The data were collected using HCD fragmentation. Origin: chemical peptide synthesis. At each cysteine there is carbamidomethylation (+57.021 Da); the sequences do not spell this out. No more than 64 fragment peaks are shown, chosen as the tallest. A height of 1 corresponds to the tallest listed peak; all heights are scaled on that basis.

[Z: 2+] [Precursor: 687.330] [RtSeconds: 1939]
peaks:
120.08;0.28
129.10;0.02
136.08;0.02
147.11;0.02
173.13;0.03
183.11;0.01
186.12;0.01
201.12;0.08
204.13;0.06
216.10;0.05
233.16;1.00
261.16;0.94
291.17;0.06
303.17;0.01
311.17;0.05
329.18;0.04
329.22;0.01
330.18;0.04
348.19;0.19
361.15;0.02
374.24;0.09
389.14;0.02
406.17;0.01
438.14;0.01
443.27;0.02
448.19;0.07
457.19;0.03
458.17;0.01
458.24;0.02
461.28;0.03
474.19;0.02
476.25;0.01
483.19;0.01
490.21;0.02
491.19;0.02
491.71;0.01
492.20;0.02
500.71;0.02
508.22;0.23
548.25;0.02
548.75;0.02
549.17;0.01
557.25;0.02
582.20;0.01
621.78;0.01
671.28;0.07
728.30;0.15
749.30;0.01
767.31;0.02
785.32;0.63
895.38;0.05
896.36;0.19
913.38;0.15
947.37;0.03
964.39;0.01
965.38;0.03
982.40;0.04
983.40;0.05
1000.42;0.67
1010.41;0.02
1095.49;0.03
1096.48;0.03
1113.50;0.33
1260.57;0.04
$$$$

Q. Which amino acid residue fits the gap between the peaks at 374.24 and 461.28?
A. Spacing 87.04 -> serine (S), residue mass 87.03.

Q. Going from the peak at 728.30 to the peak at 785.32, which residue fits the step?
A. The residue matching the gap of 57.02 is glycine (G), residue mass 57.02.

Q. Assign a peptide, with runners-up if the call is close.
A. LFLSQGGYCGSGK 0.99

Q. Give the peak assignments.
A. 120.08 is imm(F) | 129.10 is y1-H2O | 136.08 is imm(Y) | 147.11 is y1 | 173.13 is int LS-CO | 183.11 is int LS-H2O | 186.12 is y2-H2O | 201.12 is int LS | 204.13 is y2 | 216.10 is int SQ | 233.16 is a2 | 261.16 is b2 | 291.17 is y3 | 311.17 is int LSQ-H2O | 329.18 is int LSQ | 330.18 is y4-H2O | 348.19 is y4 | 374.24 is b3 | 406.17 is int QGGY | 438.14 is int GGYC | 443.27 is b4-H2O | 448.19 is y9-H2O 2+ | 457.19 is y9 2+ | 461.28 is b4 | 476.25 is int FLSQ | 490.21 is y5-H2O | 491.19 is y5-NH3 | 491.71 is y10-H2O 2+ | 492.20 is y10-NH3 2+ | 500.71 is y10 2+ | 508.22 is y5 | 548.25 is y11-H2O 2+ | 557.25 is y11 2+ | 621.78 is y12-H2O 2+ | 671.28 is y6 | 728.30 is y7 | 767.31 is y8-H2O | 785.32 is y8 | 895.38 is y9-H2O | 896.36 is y9-NH3 | 913.38 is y9 | 982.40 is y10-H2O | 983.40 is y10-NH3 | 1000.42 is y10 | 1095.49 is y11-H2O | 1096.48 is y11-NH3 | 1113.50 is y11 | 1260.57 is y12

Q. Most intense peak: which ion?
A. m/z 233.16 = a2; the first 2 residues (LF), charge 1+, minus CO.

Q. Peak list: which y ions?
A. y1, y2, y3, y4, y5, y6, y7, y8, y9, y10, y11 and y12.

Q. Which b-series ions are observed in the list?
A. b2, b3 and b4.

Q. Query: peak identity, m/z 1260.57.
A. At m/z 1260.57 the ion is y12, which denotes the last 12 residues (FLSQGGYCGSGK), charge 1+.